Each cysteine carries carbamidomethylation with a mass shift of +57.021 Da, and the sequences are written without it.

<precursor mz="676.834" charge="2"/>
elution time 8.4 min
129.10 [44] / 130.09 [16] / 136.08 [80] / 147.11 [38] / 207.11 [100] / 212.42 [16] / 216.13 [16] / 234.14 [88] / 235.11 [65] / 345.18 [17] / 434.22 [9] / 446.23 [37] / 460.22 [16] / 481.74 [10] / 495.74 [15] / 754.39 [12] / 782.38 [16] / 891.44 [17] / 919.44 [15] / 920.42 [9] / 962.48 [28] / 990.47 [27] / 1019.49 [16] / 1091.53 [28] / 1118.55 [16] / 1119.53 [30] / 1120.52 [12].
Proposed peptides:
  AYVYREHAESK (high, 99%)
Modified residues: none
Matched intensity: 87%
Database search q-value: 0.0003
From protein: Elongation factor G (HYPDE_35938, N0B5M7)
Annotation: 129.10 -> y1-18 | 130.09 -> y1-17 | 136.08 -> Y immonium | 147.11 -> y1 | 207.11 -> a2 | 216.13 -> y2-18 | 234.14 -> y2 | 235.11 -> b2 | 345.18 -> y3-18 | 434.22 -> y4 | 460.22 -> b7^2 | 495.74 -> b8^2 | 754.39 -> a6 | 782.38 -> b6 | 919.44 -> b7 | 962.48 -> a8 | 990.47 -> b8 | 1019.49 -> y8 | 1091.53 -> a9 | 1118.55 -> y9 | 1119.53 -> b9

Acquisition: Sample organism: Hyphomicrobium sp. MC8b. Cell pellets lysed in LDS buffer with bead beating; short SDS-PAGE, single gel band in-gel trypsin digestion; nanoLC C18 90-min gradient on Q Exactive HF, Top20 data-dependent HCD, label-free quantification. Sample conditions: strain: MC8b; material: cells; medium: mineral minimal medium; time: exponential phase; genome: PRJEB40967. The peptides come from proteins digested with trypsin. Acquisition was done on Q Exactive HF.